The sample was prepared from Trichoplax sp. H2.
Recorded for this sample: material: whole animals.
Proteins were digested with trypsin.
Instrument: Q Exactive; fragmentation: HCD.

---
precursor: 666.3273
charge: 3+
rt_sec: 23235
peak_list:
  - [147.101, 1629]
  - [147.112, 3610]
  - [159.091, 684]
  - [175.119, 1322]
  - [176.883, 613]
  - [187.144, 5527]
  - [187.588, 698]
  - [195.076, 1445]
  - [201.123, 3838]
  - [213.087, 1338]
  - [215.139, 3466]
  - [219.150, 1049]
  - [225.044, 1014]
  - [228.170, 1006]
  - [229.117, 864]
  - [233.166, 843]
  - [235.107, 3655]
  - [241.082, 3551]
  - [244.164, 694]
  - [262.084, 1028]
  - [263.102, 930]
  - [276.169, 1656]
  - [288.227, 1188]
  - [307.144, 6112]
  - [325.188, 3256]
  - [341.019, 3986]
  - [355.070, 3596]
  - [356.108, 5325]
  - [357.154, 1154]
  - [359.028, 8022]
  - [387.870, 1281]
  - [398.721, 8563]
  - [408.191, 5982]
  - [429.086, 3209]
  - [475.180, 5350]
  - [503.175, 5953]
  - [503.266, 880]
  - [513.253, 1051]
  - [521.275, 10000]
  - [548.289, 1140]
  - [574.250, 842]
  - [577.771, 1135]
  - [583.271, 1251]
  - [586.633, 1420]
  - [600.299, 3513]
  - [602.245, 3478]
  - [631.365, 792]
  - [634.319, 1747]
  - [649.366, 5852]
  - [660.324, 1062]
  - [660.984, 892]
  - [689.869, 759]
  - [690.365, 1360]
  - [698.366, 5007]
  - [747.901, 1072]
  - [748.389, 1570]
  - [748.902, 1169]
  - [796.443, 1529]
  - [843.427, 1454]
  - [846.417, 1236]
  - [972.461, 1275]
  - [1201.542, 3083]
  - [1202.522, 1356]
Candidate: [-17.0265]-QEDFVKLENDFKLTC[+57.0215]K (prob. 99%)
Modified residues: cyclisation to pyroglutamate on the N-terminus and carbamidomethylation on C15
Chemical formula: C89H137N21O29S
Calculated monoisotopic mass: 1995.9612 Da
Backbone bonds with an ion: 13 of 15
Protein: glutamate carboxypeptidase II (TRIADDRAFT_64334, B3SAI0)
Protein positions: 112-127
Residues the ladder does not order: Q1-E2, N9-D10
Peak assignments:
147.112 y1
187.144 internal-LT-CO
213.087 a2
215.139 internal-LT
228.170 internal-VK
235.107 internal-DF-CO
241.082 b2
262.084 internal-TC[+57.0215]
263.102 internal-DF
276.169 internal-FK
307.144 y2
325.188 y5^2
356.108 b3
357.154 b6-NH3^2
398.721 y6^2
408.191 y3
475.180 a4
503.175 b4
503.266 y4-H2O
513.253 y8^2
521.275 y4
574.250 a5
577.771 y9^2
602.245 b5
631.365 y5-H2O
634.319 y10^2
649.366 y5
660.324 parent-H2O^3
698.366 y11^2
747.901 y12^2
796.443 y6
843.427 b7
972.461 b8
1201.542 b10